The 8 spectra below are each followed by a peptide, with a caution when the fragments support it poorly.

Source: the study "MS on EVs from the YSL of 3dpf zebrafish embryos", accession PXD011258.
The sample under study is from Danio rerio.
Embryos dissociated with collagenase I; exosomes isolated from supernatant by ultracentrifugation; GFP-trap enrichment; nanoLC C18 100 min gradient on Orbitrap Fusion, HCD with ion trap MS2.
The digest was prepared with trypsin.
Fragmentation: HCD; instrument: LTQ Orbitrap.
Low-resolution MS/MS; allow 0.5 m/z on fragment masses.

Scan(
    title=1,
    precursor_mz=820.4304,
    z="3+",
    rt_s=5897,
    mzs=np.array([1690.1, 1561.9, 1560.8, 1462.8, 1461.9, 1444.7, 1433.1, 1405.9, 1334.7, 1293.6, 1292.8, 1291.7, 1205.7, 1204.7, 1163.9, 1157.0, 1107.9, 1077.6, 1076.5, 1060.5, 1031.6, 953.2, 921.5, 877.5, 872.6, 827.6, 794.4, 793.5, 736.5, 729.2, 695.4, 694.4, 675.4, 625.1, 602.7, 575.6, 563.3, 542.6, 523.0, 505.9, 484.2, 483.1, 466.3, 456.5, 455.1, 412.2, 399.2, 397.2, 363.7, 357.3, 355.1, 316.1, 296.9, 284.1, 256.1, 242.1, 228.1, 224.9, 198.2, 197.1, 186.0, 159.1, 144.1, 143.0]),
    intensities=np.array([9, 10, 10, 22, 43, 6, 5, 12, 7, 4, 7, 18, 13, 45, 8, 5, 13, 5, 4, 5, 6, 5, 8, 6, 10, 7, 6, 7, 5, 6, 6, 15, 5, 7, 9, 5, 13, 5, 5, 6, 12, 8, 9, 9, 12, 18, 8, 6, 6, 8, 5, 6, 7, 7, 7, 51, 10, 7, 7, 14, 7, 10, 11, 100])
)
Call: (cam)-IVEGQDAEVGLSPWQVMLFRK
P(correct): 65%
Peak labels: 143.0 (a1), 159.1 (imm. W), 242.1 (a2), 397.2 (y6(2+)), 399.2 (b3), 456.5 (b4), 563.3 (y4), 602.7 (y9(2+)), 694.4 (y5), 695.4 (y5+i), 793.5 (y6), 921.5 (y7), 1107.9 (y8), 1157.0 (b20(2+)), 1204.7 (y9), 1205.7 (y9+i), 1291.7 (y10), 1292.8 (y10+i), 1334.7 (b13-H2O), 1461.9 (y12), 1462.8 (y12+i), 1560.8 (y13), 1561.9 (y13+i), 1690.1 (y14)

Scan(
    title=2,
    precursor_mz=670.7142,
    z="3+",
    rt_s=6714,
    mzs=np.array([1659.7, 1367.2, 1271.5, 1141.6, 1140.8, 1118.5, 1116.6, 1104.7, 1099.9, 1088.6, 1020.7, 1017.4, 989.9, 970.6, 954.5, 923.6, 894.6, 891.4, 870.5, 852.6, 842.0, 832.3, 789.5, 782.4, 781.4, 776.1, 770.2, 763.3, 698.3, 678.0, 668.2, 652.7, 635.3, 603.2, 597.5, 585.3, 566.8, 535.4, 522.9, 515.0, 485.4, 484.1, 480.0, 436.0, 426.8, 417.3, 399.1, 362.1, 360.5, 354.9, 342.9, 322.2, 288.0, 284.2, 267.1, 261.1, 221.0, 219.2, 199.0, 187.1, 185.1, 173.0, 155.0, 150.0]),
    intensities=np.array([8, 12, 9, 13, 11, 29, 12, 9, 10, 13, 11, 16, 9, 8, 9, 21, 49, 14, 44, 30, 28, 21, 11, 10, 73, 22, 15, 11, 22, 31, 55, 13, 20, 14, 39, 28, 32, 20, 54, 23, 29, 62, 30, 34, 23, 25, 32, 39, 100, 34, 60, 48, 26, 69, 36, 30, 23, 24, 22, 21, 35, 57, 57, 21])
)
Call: (+26)-EKDVSLTAFVLIALHEAK
P(correct): 85%
Peak labels: 267.1 (b2-NH3), 284.2 (b2), 399.1 (b3), 436.0 (b8(2+)), 484.1 (y4), 585.3 (b5), 597.5 (y5), 668.2 (y6), 698.3 (b6), 763.3 (y7-H2O), 781.4 (y7), 782.4 (y7+i), 832.3 (b15(2+)), 870.5 (b8), 894.6 (y8), 923.6 (b17-H2O(2+)), 1017.4 (b9), 1116.6 (b10), 1140.8 (y10)

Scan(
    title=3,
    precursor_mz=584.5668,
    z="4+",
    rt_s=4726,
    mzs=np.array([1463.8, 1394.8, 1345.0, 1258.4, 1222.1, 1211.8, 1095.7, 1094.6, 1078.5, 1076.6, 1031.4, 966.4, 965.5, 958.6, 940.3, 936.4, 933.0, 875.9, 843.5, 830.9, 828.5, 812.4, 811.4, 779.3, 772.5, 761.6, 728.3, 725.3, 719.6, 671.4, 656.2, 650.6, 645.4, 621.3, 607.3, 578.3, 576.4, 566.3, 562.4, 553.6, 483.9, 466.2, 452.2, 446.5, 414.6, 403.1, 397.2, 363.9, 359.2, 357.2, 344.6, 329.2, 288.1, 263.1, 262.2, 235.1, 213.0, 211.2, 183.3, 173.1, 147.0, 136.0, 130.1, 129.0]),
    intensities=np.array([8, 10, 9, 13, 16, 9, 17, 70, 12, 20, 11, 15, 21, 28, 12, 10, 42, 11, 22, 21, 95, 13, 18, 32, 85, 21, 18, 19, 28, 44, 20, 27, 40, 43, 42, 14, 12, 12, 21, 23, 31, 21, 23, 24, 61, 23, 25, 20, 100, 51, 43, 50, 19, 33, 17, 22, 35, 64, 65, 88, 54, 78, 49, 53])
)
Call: (ac)-LKRPIELSDYIHPVC(cam)LPDK
P(correct): 75%
Next best: LK(ac)RPIELSDYIHPVC(cam)LPDK (confidence 5%)
Peak labels (best match): 129.0 (y1-H2O), 136.0 (imm. Y), 147.0 (y1), 262.2 (y2), 359.2 (y3), 414.6 (y10(3+) or y7(2+)), 621.3 (y10(2+)), 650.6 (b5), 761.6 (b6-H2O), 779.3 (y13(2+) or b6), 811.4 (y7-NH3), 828.5 (y7), 843.5 (y14(2+) or b14-H2O(2+)), 965.5 (y8), 966.4 (y8+i), 1076.6 (b9-H2O), 1078.5 (y9), 1094.6 (b9), 1095.7 (b9+i)

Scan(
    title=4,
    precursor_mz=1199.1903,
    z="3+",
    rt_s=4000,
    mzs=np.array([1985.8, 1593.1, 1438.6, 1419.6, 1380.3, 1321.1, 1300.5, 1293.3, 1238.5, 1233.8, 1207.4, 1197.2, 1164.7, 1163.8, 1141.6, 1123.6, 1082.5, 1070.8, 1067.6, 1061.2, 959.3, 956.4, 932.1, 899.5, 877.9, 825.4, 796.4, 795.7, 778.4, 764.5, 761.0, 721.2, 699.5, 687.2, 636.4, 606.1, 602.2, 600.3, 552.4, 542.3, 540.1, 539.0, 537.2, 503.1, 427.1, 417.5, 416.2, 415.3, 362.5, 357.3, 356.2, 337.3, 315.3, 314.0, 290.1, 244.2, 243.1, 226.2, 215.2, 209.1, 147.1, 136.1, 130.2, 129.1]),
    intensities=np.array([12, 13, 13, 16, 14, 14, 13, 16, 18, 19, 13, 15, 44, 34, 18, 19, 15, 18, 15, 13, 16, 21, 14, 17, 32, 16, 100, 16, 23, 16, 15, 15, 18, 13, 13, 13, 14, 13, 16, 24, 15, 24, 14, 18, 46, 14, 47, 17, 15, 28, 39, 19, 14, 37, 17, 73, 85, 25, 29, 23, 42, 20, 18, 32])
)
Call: LELAVEEEC(cam)ESGSFTHSGEC(cam)C(cam)VQC(cam)PPGEGVIK with an M+1 precursor
P(correct): 90%
Peak labels: 129.1 (y1-H2O), 147.1 (y1), 209.1 (y4(2+)), 215.2 (a2), 243.1 (b2), 356.2 (b3), 416.2 (y4), 427.1 (b4), 537.2 (b9(2+)), 602.2 (y6), 699.5 (y7), 721.2 (y19(3+)), 778.4 (y8-H2O), 796.4 (y8), 956.4 (y9), 1067.6 (y10-NH3), 1197.2 (y22(2+))

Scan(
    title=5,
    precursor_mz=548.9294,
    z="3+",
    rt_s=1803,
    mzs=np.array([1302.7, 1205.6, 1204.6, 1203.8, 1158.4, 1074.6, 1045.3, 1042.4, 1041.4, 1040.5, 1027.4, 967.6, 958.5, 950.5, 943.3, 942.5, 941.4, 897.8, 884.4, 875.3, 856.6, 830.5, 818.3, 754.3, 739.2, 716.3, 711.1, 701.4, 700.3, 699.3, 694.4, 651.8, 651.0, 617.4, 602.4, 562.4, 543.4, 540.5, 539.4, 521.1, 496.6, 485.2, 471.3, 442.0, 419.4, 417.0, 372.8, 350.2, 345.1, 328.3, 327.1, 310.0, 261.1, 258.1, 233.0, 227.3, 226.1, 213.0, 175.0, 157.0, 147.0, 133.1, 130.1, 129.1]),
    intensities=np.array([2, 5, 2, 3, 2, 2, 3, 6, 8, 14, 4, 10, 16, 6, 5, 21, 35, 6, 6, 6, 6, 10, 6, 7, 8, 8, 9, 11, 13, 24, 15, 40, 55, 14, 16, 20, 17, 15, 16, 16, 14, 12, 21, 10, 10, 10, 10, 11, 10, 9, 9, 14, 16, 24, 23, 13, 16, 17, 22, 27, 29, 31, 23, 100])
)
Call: C(cam)PSPYVGK(cam)HC(cam)NLR
P(correct): 75%
Peak labels: 133.1 (a1), 175.0 (y1), 258.1 (b2), 327.1 (b3-H2O), 345.1 (b3), 350.2 (y5(2+)), 471.3 (y7(2+)), 521.1 (y8(2+)), 562.4 (y4), 602.4 (y9(2+)), 651.0 (y10(2+)), 694.4 (y11(2+)), 699.3 (y5), 700.3 (y5+i), 884.4 (y6), 941.4 (y7), 942.5 (y7+i), 1040.5 (y8), 1041.4 (y8+i), 1203.8 (y9), 1204.6 (y9+i)

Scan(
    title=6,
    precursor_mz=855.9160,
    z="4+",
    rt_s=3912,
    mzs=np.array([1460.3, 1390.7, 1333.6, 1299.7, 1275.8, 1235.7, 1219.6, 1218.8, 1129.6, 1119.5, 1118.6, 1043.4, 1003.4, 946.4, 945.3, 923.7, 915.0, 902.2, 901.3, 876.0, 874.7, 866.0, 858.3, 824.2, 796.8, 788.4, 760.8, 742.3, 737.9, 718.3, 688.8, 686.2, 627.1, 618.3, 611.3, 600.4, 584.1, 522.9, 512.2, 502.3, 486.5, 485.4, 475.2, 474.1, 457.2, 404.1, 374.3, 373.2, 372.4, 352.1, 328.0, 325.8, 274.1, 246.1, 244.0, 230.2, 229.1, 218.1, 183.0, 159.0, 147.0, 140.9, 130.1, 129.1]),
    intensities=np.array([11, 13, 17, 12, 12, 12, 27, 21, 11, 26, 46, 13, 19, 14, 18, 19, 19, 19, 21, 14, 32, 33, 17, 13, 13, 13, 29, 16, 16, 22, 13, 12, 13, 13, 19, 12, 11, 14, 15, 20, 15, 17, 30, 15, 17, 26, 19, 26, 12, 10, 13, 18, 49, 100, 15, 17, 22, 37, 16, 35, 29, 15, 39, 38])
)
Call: C(cam)LVEKGDVAFVK(cam)DQTVIQNTDGNNNEAWAK
P(correct): 55%
Next best: C(cam)LVEKGDVAFVKD(cam)QTVIQNTDGNNNEAWAK (confidence 15%)
Peak labels (best match): 129.1 (y1-H2O), 130.1 (y1-NH3), 147.0 (y1), 159.0 (imm. W), 218.1 (y2), 246.1 (a2), 274.1 (b2), 373.2 (b3), 404.1 (y3), 457.2 (y4-H2O), 475.2 (y4), 502.3 (b4), 718.3 (y6), 874.7 (b15(2+)), 901.3 (b8), 915.0 (b16-H2O(2+)), 1003.4 (y9), 1118.6 (y10), 1218.8 (b11), 1219.6 (y11), 1333.6 (y12), 1460.3 (y26(2+))

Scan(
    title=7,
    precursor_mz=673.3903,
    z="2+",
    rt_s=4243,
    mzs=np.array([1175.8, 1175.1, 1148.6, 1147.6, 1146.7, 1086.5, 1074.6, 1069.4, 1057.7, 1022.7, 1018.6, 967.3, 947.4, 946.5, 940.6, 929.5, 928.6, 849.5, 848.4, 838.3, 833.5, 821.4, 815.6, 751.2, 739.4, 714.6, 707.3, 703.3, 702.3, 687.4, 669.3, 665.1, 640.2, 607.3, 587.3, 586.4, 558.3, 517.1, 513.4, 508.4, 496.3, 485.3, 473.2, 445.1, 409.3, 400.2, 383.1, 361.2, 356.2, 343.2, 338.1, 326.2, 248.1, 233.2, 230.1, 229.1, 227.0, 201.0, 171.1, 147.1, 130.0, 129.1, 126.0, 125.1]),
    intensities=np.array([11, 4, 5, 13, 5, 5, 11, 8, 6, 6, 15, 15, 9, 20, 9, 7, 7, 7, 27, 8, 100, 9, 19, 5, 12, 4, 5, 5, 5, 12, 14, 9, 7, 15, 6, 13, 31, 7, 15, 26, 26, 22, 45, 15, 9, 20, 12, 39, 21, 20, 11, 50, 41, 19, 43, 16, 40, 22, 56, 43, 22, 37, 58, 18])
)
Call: (ac)-KTQIPEVFLTK
P(correct): 90%
Peak labels: 129.1 (y1-H2O), 147.1 (y1), 171.1 (b1), 230.1 (y2-H2O), 248.1 (y2), 343.2 (y3-H2O), 361.2 (y3), 383.1 (b3-NH3), 400.2 (b3), 485.3 (a4), 496.3 (b4-NH3), 508.4 (y4), 513.4 (b4), 607.3 (y5), 739.4 (b6), 821.4 (b7-NH3), 833.5 (y7), 928.6 (y8-H2O), 929.5 (y8-NH3), 946.5 (y8), 947.4 (y8+i), 1057.7 (y9-NH3), 1074.6 (y9), 1175.8 (y10)

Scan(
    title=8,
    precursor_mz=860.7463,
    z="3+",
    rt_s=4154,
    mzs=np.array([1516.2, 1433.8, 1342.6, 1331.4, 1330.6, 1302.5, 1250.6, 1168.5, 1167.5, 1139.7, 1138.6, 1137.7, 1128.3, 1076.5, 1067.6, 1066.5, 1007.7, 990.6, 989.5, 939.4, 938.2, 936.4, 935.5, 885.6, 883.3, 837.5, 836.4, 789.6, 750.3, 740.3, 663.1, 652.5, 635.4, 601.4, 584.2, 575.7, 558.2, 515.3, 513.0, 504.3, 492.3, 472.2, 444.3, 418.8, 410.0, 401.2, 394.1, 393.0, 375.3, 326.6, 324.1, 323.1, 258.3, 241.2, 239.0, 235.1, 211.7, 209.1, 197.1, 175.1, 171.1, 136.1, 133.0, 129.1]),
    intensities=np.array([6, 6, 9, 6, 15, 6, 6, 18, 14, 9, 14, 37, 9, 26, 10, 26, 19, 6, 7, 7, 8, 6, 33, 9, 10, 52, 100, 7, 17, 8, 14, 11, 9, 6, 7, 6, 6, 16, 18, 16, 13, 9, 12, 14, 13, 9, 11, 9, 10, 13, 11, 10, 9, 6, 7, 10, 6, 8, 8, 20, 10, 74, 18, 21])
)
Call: (ac)-KSVDDYQEC(cam)YLAMVPSHAVVAR
P(correct): 85%
Peak labels: 136.1 (imm. Y), 171.1 (b1), 175.1 (y1), 241.2 (b2-NH3), 258.3 (y5(2+) or b2), 326.6 (y6(2+)), 418.8 (y8(2+)), 444.3 (y4), 472.2 (b4), 504.3 (b8(2+)), 515.3 (y5), 584.2 (b9(2+)), 635.4 (y6-NH3), 652.5 (y6), 750.3 (b6), 836.4 (y8), 837.5 (y8+i), 935.5 (y9), 936.4 (y9+i), 989.5 (b8-H2O), 1066.5 (y10), 1067.6 (y10+i), 1137.7 (y11), 1138.6 (y11+i), 1167.5 (b9), 1250.6 (y12), 1302.5 (a10), 1330.6 (b10), 1331.4 (b10+i)